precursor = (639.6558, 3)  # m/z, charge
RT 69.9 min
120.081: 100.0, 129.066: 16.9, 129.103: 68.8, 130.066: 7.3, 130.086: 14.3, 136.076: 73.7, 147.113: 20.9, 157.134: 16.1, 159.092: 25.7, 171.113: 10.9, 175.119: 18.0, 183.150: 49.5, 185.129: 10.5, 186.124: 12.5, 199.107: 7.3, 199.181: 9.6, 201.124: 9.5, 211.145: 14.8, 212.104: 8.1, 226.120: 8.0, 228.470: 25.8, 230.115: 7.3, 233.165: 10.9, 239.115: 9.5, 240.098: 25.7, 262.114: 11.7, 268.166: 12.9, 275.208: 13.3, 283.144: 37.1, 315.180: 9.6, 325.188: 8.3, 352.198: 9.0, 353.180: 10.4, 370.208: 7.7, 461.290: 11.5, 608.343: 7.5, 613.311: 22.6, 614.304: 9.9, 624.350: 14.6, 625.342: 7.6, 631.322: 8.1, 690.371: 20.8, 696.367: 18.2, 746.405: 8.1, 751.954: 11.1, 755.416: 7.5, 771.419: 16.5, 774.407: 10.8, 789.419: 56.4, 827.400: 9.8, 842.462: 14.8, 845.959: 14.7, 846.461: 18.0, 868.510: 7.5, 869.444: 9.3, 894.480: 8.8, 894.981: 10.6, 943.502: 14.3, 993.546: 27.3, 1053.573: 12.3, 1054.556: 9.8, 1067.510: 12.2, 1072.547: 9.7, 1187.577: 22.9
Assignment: QQIFNVDETAFYWKK [very strong]
Chemical formula: C91H129N21O25 | Explained intensity: 47% | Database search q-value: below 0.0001 | Source protein: Tigger transposable element-derived protein 1 (TIGD1, Q96MW7) | Residues: 181-195 | Order taken from the database: Q1-I3, F4-N5
Peak assignments: [(120.081, "immonium F"), (129.103, "y1-18"), (130.086, "y1-17"), (136.076, "immonium Y"), (147.113, "y1"), (159.092, "immonium W"), (239.115, "b2-18"), (240.098, "b2-17"), (275.208, "y2"), (315.180, "internal WK"), (352.198, "b3-18"), (353.180, "b3-17"), (370.208, "b3"), (461.290, "y3"), (613.311, "b5-18"), (624.350, "y4"), (631.322, "b5"), (771.419, "y5"), (827.400, "b7-18"), (842.462, "y6"), (943.502, "y7"), (1072.547, "y8"), (1187.577, "y9")]

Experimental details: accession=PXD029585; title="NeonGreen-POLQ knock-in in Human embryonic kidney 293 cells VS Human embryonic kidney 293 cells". Sample from Homo sapiens. Sample conditions: strain: HEK-293T; material: nuclear extract; extract: mNeonGreen-Trap immunoprecipitation. Digestion of the proteins employed trypsin. How were the spectra acquired? On Orbitrap Exploris 480, using HCD.